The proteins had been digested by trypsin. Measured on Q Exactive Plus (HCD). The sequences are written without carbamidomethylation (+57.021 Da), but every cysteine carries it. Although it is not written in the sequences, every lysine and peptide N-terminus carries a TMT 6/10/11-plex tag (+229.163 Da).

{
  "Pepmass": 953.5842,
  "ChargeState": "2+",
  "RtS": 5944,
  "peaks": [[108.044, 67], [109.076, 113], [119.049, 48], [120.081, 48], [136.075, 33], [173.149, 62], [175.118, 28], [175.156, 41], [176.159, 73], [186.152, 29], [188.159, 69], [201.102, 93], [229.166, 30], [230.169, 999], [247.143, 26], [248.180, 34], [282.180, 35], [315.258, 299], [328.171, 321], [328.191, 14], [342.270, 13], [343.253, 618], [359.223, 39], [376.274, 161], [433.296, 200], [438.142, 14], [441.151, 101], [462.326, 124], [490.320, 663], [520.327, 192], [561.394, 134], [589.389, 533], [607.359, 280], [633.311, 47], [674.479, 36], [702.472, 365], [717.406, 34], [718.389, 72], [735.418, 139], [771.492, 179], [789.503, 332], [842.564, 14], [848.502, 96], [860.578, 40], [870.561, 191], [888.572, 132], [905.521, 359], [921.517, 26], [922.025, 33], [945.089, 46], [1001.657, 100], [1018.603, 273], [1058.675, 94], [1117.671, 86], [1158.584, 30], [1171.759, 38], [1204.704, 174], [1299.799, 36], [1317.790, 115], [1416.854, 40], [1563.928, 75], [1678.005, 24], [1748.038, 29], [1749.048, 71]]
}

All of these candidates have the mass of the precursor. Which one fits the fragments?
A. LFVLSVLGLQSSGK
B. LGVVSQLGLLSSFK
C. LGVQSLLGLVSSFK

Choice A, LFVLSVLGLQSSGK. A count of matched b and y ions gives 22 for A, 3 for B and 3 for C.

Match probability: 0.99
Identified fragments: 120.081 imm. F, 230.169 cleaved tag, 247.143 internal FV, 315.258 a1, 343.253 b1, 376.274 y1, 433.296 y2, 462.326 a2, 490.320 b2, 520.327 y3, 561.394 a3, 589.389 b3, 607.359 y4, 674.479 a4, 702.472 b4, 717.406 y5-H2O, 718.389 y5-NH3, 735.418 y5, 771.492 b5-H2O, 789.503 b5, 848.502 y6, 860.578 a6, 870.561 b6-H2O, 888.572 b6, 905.521 y7, 1001.657 b7, 1018.603 y8, 1058.675 b8, 1117.671 y9, 1171.759 b9, 1204.704 y10, 1317.790 y11, 1416.854 y12, 1563.928 y13